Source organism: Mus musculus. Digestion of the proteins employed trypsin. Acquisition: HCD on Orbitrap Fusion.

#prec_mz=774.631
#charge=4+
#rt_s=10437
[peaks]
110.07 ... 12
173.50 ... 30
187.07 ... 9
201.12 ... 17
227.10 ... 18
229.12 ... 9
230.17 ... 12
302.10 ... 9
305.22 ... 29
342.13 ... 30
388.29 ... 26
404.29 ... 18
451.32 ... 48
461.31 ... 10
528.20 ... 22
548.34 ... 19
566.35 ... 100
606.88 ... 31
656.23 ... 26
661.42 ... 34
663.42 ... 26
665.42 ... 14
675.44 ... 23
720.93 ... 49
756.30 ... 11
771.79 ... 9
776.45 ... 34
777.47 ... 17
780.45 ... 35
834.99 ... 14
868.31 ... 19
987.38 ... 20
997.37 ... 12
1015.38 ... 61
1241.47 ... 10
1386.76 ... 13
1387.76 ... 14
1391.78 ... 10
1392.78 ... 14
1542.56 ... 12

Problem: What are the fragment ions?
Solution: y(2) at 566.35; b(10) at 1015.38; y(7)^2+ at 720.93; y(1) at 451.32; y(4) at 780.45; internal DLK[TMTpro] at 661.42; internal DLK[TMTpro]D at 776.45; y(5)^2+ at 606.88; internal PED at 342.13; tag ion at 305.22; b(7) at 656.23; y(6)^2+ at 663.42; internal PEDAD at 528.20; a(10) at 987.38; y(2)-H2O at 548.34; b(9) at 868.31; internal PE at 227.10; y(8)^2+ at 777.47; internal DI-CO at 201.12; y(9)^2+ at 834.99; y(3) at 665.42; b(10)-H2O at 997.37; immonium H at 110.07; b(15) at 1542.56; b(12) at 1241.47; internal DI at 229.12; internal DAD at 302.10; b(15)^2+ at 771.79; internal DA at 187.07

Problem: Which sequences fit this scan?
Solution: DGSGDSHPDFPEDADIDLK[TMTpro]DVDK[TMTpro]
Probability correct: 99%

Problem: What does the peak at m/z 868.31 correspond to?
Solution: It is b(9) at m/z 868.31: the first 9 residues (DGSGDSHPD), charge 1+.

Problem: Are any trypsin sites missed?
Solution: Number missed: 1, directly after K19.

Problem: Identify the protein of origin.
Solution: Peptidyl-prolyl cis-trans isomerase D (Ppid, Q9CR16), residues 196 to 218.

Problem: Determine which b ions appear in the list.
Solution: b7, b9, b10, b12 and b15.